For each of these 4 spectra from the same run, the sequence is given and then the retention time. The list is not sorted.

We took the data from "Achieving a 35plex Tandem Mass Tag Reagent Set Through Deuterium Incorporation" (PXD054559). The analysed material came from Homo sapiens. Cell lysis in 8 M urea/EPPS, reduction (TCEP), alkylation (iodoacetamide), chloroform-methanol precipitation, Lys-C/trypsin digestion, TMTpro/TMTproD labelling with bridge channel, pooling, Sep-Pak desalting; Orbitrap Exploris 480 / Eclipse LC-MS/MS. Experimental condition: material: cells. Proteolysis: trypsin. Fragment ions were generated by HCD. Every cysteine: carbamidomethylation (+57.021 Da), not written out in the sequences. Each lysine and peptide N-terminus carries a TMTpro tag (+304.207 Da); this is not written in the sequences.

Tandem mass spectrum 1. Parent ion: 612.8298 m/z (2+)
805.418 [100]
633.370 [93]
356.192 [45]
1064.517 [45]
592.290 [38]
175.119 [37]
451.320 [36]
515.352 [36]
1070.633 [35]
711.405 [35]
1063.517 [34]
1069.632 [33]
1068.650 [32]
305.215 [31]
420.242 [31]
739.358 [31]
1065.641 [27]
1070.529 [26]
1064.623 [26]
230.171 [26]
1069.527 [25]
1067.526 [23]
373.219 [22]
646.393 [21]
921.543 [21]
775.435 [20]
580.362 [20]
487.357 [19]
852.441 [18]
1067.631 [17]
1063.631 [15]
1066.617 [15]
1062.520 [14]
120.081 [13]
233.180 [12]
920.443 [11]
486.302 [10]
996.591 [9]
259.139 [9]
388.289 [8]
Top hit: N(+0.98)GDFLPTR (near certain, 99%)
Assigned peaks:
175.119 → y1
373.219 → y3
486.302 → y4
633.370 → y5
805.418 → y7
420.242 → b1
592.290 → b3
739.358 → b4
852.441 → b5
259.139 → y2-NH3
356.192 → y3-NH3
120.081 → imm(F)
305.215 → tag ion
Recorded at 33.8 min

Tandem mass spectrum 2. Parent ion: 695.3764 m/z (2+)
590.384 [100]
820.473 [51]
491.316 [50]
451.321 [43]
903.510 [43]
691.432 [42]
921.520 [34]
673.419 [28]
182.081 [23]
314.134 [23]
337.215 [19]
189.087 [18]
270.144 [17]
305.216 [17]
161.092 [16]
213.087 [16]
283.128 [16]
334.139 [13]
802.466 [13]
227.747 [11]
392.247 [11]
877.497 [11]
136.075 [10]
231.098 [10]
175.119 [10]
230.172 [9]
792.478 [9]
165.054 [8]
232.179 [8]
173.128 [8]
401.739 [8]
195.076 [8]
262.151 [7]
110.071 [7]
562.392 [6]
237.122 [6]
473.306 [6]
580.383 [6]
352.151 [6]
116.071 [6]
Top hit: SVVTETVSTY (near certain, 99%)
Assigned peaks:
182.081 → y1
283.128 → y2
392.247 → b1
491.316 → b2
590.384 → b3
691.432 → b4
820.473 → b5
921.520 → b6
352.151 → y3-H2O
473.306 → b2-H2O
673.419 → b4-H2O
802.466 → b5-H2O
903.510 → b6-H2O
562.392 → a3
792.478 → a5
161.092 → ST-CO internal
189.087 → ST internal
213.087 → TE-H2O internal
231.098 → TE internal
136.075 → imm(Y)
305.216 → tag ion
Recorded at 45.5 min

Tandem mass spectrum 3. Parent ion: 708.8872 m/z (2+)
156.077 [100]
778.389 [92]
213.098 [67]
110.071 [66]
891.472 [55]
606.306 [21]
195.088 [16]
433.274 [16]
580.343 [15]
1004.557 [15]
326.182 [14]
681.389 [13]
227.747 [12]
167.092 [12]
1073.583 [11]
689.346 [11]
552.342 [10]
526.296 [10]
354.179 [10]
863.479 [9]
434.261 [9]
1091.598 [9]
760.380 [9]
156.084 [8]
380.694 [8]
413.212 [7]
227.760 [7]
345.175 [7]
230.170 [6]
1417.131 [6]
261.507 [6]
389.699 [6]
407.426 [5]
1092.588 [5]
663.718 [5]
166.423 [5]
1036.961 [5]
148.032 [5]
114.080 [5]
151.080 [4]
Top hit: EGDTAILSLGH (near certain, 99%)
Assigned peaks:
156.077 → y1
213.098 → y2
326.182 → y3
413.212 → y4
526.296 → y5
434.261 → b1
606.306 → b3
778.389 → b5
891.472 → b6
1004.557 → b7
1091.598 → b8
195.088 → y2-H2O
689.346 → b4-H2O
760.380 → b5-H2O
1073.583 → b8-H2O
863.479 → a6
110.071 → imm(H)
Recorded at 49.9 min

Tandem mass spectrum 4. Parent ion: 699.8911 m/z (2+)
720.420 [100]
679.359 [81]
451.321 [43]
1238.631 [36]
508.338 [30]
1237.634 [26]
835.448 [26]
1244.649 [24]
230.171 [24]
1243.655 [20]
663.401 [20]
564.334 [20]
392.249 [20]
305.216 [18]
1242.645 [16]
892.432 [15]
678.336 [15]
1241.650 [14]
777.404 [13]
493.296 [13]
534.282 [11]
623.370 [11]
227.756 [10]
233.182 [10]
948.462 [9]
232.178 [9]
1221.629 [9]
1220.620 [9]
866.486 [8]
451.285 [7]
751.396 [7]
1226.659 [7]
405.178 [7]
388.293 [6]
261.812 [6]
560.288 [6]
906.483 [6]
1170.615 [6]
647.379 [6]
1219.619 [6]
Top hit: STAN(+0.98)GPDK (near certain, 99%)
Assigned peaks:
451.321 → y1
663.401 → y3
720.420 → y4
835.448 → y5
906.483 → y6
392.249 → b1
493.296 → b2
564.334 → b3
679.359 → b4
948.462 → b7
305.216 → tag ion
Recorded at 12.9 min